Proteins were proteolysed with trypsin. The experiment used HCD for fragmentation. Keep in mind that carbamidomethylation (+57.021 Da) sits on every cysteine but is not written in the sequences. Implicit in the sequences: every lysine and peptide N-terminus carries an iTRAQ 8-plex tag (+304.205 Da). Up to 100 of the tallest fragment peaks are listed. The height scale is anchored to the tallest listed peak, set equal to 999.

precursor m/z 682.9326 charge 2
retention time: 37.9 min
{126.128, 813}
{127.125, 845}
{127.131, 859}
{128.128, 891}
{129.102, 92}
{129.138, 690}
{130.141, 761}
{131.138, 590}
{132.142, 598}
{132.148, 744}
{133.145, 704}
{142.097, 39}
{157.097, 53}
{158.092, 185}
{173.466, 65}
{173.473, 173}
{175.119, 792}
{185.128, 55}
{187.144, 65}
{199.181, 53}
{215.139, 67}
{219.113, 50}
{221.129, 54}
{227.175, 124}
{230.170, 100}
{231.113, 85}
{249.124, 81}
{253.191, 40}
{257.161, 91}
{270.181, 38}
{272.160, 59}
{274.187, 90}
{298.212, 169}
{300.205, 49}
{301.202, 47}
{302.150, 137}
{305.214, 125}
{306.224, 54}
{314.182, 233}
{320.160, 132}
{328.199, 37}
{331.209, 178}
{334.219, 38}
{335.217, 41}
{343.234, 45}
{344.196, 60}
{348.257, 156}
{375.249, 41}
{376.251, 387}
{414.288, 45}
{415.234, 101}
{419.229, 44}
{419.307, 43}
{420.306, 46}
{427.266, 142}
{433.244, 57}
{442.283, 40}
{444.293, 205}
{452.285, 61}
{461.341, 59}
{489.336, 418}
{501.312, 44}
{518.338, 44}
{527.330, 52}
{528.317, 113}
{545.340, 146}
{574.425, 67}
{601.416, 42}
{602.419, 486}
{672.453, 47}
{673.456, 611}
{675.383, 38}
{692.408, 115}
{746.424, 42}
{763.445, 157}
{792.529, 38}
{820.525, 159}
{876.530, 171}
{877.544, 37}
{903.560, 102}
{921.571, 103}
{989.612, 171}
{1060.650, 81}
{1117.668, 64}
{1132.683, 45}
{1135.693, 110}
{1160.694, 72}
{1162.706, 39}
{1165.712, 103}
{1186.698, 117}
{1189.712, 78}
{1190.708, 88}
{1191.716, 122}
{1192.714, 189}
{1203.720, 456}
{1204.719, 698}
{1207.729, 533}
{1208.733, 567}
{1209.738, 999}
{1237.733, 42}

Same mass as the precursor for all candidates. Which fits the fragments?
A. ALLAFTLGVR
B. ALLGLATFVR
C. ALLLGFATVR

Select A (ALLAFTLGVR). How many b and y ions match? 15 for A, 9 for B and 10 for C.

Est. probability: 0.99
Assigned peaks: 158.092: y1-NH3, 175.119: y1, 257.161: y2-NH3, 270.181: int(LGV), 272.160: int(TLG), 274.187: y2, 298.212: int(LLA), 302.150: int(AFT-H2O), 305.214: intact tag, 314.182: y3-NH3, 320.160: int(AFT), 331.209: y3, 348.257: a1, 376.251: b1, 419.229: int(FTLG), 427.266: y4-NH3, 433.244: int(LAFT), 444.293: y4, 461.341: a2, 489.336: b2, 527.330: y5-H2O, 528.317: y5-NH3, 545.340: y5, 574.425: a3, 602.419: b3, 673.456: b4, 675.383: y6-NH3, 692.408: y6, 746.424: y7-NH3, 763.445: y7, 792.529: a5, 820.525: b5, 876.530: y8, 877.544: y8 M+1, 903.560: b6-H2O, 921.571: b6, 989.612: y9